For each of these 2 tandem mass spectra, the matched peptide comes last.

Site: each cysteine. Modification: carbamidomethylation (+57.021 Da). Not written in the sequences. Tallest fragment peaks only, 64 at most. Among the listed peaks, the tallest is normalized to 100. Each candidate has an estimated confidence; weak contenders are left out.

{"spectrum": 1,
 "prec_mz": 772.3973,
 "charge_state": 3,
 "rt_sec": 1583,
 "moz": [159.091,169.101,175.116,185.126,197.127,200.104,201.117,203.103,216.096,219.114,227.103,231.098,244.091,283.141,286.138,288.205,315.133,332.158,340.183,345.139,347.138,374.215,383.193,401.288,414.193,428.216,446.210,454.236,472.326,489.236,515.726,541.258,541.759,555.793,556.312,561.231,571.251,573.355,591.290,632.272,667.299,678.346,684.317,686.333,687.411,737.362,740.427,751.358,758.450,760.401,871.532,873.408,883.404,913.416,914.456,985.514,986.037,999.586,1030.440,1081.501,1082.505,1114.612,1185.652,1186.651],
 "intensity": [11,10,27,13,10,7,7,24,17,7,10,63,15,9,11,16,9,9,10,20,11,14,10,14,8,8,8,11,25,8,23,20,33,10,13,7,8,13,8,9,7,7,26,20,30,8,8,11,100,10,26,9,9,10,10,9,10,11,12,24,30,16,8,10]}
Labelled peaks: y1 +R (175.116) | y2 +L (288.205) | y3 +L (401.288) | y4 +A (472.326) | y6 +NT (687.411) | y7 +A (758.450) | y8 +I (871.532) | y9 +Q (999.586) | y10 +D (1114.612) | y11 +A (1185.652) | y18^2 (985.514) | b2 +TE (231.098) | b3 +N (345.139) | b6 +PEL (684.317) | b8 +AQ (883.404) | b9 +M[Oxidation] (1030.440) | b6-17 (667.299) | a2 (203.103) | int. LA (185.126) | int. AQ (200.104) | int. NT (216.096) | int. PE (227.103) | int. EN (244.091) | int. VAD (286.138) | int. PEL (340.183) | int. AQM[Oxidation] (347.138) | int. VADQ (414.193) | y11 13C (1186.651)
Interpretation: TENPELAQM[Oxidation]VADQIANTALLR with an M+1 precursor [confident, 99%]
PTMs: oxidation on M9; Molecular formula: C97H164N28O35S; Intensity explained: 56%; Stretches of unproven order: T1-E2, P4-L6, A7-Q8, N16-T17

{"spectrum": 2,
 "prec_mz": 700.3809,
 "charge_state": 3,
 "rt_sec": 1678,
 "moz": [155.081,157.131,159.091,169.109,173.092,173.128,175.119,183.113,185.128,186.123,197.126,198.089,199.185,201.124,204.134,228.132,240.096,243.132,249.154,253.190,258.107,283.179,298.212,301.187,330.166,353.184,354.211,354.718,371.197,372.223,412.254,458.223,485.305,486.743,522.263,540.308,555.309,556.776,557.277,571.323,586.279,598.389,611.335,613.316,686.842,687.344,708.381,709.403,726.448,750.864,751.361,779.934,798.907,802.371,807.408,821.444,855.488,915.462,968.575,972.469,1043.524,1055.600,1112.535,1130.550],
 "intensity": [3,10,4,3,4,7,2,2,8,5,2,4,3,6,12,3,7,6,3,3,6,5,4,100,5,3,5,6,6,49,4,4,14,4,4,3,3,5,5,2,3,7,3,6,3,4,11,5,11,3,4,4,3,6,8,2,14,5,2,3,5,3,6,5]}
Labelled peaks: y2 +GK (204.134) | y3 +P (301.187) | y4 +A (372.223) | y5 +L (485.305) | y6 +L (598.389) | y7 +Q (726.448) | y8 +E (855.488) | y9 +L (968.575) | y10 +S (1055.600) | b2 +AL (185.128) | b3 +L (298.212) | b4 +N (412.254) | b5 +Q (540.308) | b6 +M[Oxidation] (687.344) | b7 +D (802.371) | b8 +L (915.462) | b9 +G (972.469) | b10 +A (1043.524) | b11 +S (1130.550) | y2-18 (186.123) | y4-18 (354.211) | y11-17^2 (555.309) | b11-18 (1112.535) | a2 (157.131) | int. PG (155.081) | int. SL-28 (173.128) | int. SL-18 (183.113) | int. SL (201.124) | int. LN (228.132) | int. EQ-18 (240.096) | int. LE (243.132) | int. EQ (258.107) | int. SLE (330.166) | int. SLEQ (458.223)
Interpretation: ALLNQM[Oxidation]DLGASLEQLLAPGK with an M+1 precursor [confident, 99%]
PTMs: oxidation on M6; Molecular formula: C91H156N24O30S; Intensity explained: 73%; Stretches of unproven order: A1-L2, G19-K20

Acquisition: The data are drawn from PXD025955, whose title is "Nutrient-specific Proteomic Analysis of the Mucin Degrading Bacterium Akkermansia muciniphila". Species of origin: Akkermansia muciniphila ATCC BAA-835. Whole-cell proteins separated by SDS-PAGE, in-gel reduced, alkylated and trypsin digested; nano-LC-MS/MS on nanoACQUITY UPLC with LTQ Orbitrap XL or Eksigent nanoLC-2D with LTQ XL. Sample details: strain: ATCC BAA-835; material: whole cells. The sample was digested using trypsin.